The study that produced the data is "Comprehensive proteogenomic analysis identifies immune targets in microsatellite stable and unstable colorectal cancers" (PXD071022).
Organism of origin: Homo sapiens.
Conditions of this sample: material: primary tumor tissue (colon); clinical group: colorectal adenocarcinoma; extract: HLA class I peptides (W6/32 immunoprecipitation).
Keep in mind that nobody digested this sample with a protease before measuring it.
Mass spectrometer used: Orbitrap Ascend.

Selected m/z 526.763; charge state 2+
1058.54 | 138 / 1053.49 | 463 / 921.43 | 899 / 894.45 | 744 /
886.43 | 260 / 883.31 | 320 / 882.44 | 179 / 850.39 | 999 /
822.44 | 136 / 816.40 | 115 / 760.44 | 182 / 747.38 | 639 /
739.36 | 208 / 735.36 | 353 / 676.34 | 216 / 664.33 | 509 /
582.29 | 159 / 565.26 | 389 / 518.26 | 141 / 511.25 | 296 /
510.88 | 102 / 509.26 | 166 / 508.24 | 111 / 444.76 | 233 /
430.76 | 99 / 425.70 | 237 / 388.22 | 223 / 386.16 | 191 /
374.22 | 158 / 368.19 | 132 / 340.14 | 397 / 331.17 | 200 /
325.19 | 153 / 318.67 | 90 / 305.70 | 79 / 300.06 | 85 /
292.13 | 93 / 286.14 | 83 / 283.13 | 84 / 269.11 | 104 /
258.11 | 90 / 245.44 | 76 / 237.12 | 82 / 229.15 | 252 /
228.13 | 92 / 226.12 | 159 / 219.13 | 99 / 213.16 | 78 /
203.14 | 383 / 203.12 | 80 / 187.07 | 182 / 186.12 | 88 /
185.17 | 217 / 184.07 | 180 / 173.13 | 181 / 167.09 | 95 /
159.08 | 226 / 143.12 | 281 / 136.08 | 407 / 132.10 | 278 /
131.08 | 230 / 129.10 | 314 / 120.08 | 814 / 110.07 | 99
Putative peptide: MHAPQVADAI [confident]
Chemical formula: C45H73N13O14S
Backbone bonds with an ion: 7 of 9
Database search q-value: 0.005
From protein: Clathrin heavy chain 1 (CLTC, Q00610)
Location: 590-599
Order not fixed by the main ion series: M1-H2, P4-Q5
Matched peaks:
| m/z | ion |
|---|---|
| 132.10 | y1+ |
| 203.14 | y2+ |
| 269.11 | b2+ |
| 340.14 | b3+ |
| 565.26 | b5+ |
| 283.13 | b5++ |
| 664.33 | b6+ |
| 735.36 | b7+ |
| 368.19 | b7++ |
| 850.39 | b8+ |
| 425.70 | b8++ |
| 921.43 | b9+ |
| 518.26 | precursor-NH3++ |
| 258.11 | internal ADA |
| 286.14 | internal VAD |
| 325.19 | internal PQV |
| 511.25 | internal PQVAD |
| 582.29 | internal PQVADA |
| 110.07 | imm(H) |